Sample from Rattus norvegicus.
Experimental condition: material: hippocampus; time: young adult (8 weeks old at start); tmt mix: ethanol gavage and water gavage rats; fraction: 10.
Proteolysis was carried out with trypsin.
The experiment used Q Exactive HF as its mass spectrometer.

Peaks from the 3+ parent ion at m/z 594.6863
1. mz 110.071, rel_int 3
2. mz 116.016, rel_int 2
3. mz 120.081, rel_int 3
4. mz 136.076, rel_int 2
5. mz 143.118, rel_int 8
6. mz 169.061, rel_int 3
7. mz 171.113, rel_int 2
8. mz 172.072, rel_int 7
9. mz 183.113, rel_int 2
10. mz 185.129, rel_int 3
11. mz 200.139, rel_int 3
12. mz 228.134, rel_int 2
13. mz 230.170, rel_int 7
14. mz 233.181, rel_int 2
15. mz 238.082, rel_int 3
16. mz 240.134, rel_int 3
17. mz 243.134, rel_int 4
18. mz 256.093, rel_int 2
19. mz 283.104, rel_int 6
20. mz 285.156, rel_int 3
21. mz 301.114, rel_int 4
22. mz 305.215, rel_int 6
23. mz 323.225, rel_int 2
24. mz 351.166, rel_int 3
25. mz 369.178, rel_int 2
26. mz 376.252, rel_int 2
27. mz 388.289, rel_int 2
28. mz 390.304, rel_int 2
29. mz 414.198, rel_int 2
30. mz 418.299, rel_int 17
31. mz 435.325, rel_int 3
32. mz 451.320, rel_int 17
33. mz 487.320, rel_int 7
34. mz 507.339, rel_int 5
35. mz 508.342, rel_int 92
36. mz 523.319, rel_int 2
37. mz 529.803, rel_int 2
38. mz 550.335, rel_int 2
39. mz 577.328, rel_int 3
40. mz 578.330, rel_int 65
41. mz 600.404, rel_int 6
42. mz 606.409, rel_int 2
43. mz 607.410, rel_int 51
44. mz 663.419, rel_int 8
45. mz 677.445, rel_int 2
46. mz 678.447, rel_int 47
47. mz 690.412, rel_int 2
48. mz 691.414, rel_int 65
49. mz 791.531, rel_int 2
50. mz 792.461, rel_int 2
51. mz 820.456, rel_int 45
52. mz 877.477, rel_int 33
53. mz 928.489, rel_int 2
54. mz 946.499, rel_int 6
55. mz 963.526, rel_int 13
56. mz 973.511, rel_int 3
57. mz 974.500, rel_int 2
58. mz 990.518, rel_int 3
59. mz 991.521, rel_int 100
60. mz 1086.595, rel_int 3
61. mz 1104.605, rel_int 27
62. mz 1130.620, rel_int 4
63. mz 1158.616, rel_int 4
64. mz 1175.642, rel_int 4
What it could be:
  (tmtpro)-LC(cam)IEGNIAVGK(tmtpro) (prob. 99%)
PTMs: a TMTpro tag on the N-terminus, carbamidomethylation on C2 and a TMTpro tag on K11; Precursor error: +0.2 ppm; Bonds covered: 10 of 10; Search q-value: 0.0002; Residues whose order the peaks leave open: none
Fragment ions:
143.118: internal AV-CO
171.113: internal AV
172.072: internal GN
185.129: internal IA
200.139: internal NI-CO
228.134: internal NI
243.134: internal IE
283.104: internal EGN-H2O
285.156: internal GNI
301.114: internal EGN
305.215: cleaved tag
390.304: a(1)
414.198: internal IEGN
418.299: b(1)
451.320: y(1)
508.342: y(2)
550.335: a(2)
578.330: b(2)
607.410: y(3)
663.419: a(3)
678.447: y(4)
691.414: b(3)
791.531: y(5)
792.461: a(4)
820.456: b(4)
877.477: b(5)
963.526: a(6)
973.511: b(6)-H2O
974.500: b(6)-NH3
991.521: b(6)
1086.595: b(7)-H2O
1104.605: b(7)
1158.616: b(8)-NH3
1175.642: b(8)